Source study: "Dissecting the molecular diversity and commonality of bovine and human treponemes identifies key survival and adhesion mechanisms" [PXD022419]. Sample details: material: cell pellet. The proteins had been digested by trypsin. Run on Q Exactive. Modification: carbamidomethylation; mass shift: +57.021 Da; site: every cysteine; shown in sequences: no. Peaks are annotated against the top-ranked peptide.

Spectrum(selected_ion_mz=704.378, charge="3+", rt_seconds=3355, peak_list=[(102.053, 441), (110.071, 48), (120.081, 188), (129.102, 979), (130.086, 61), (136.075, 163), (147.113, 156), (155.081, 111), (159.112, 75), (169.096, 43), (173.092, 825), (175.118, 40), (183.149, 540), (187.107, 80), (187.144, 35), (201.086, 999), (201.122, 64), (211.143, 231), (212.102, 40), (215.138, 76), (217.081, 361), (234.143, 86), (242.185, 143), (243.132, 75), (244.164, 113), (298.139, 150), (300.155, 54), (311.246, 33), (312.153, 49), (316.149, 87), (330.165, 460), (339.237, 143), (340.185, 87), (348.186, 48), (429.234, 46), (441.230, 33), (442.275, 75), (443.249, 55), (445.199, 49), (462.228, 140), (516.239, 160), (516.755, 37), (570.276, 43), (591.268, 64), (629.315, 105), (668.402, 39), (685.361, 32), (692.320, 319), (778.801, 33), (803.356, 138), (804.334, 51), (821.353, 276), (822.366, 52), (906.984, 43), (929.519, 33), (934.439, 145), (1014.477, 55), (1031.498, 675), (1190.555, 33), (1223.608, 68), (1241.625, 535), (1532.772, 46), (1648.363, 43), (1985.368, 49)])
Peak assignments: {"imm(E)": 102.05, "y1-H2O": 129.10, "y1-NH3": 130.09, "y1": 147.11, "VS-CO internal": 159.11, "VS-H2O internal": 169.10, "a2": 173.09, "PI-CO internal": 183.15, "VS internal": 187.11, "b2": 201.09, "PI internal": 211.14, "EL-CO internal": 215.14, "SE internal": 217.08, "y2": 234.14, "LK internal": 242.19, "EL internal": 243.13, "EVS-H2O internal": 298.14, "b3": 300.16, "SEL-H2O internal": 312.15, "EVS internal": 316.15, "SEL internal": 330.17, "LKP internal": 339.24, "PIE internal": 340.19, "y3": 348.19, "VSEL internal": 429.23, "PIET internal": 441.23, "SELL internal": 443.25, "y4-NH3": 445.20, "y4": 462.23, "b5": 516.24, "PIETE internal": 570.28, "y5": 591.27, "b6": 629.32, "y12++": 685.36, "y6": 692.32, "y7-H2O": 803.36, "y7-NH3": 804.33, "y7": 821.35, "y8": 934.44, "y9-NH3": 1014.48, "y9": 1031.50, "y11-H2O": 1223.61, "y11": 1241.63}
Best candidate: AEVSELLKPIPIETENNSK
Confidence: firm
Mods: none; Molecular formula: C92H155N23O33; Calculated mass: 2110.1158 Da; Explained intensity: 88%; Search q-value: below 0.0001; From protein: Uncharacterized protein (HMPREF9195_02078, A0AA87NQD6); Precursor neutral mass: 2110.112 Da; Order not shown by the fragments: A1-E2, S4-E5, P9-I10